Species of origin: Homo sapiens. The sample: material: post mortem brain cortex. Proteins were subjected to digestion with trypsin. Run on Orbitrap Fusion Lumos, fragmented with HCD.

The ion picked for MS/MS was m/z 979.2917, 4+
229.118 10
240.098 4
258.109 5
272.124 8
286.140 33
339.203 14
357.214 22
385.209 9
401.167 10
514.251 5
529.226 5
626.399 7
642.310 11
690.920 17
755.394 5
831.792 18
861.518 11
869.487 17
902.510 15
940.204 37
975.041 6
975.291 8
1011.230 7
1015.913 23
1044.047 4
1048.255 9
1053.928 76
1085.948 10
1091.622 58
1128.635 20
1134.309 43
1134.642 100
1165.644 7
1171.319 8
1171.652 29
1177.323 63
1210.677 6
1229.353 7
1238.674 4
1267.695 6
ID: IDGVEQLNNILVIGMTNRPDLIDEALLRPGRLEVK
Certainty: good, 90%
Modified residues: none
Mass error: -2.1 ppm
Bond coverage: 15 of 34
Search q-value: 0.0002
Neutral mass: 3913.138 Da
Assigned peaks: y11++ (626.40), y12++ (690.92), y15++ (861.52), y22+++ (831.79), y23+++ (869.49), y24+++ (902.51), y25+++ (940.20), y27+++ (1015.91), y28+++ (1053.93), y29+++ (1091.62), y30+++ (1134.31), y31+++ (1177.32), y33+++ (1229.35), y34+++ (1267.70), b2+ (229.12), b3+ (286.14), b4+ (385.21), b5+ (514.25), b6+ (642.31), b7+ (755.39), y3-H2O+ (357.21), y22-NH3++ (1238.67), precursor-NH3++++ (975.04), int. EQ-H2O (240.10), int. EQ (258.11), int. DGV (272.12), int. DGVE (401.17), precursor-NH3++++ iso1 (975.29), y30+++ iso1 (1134.64)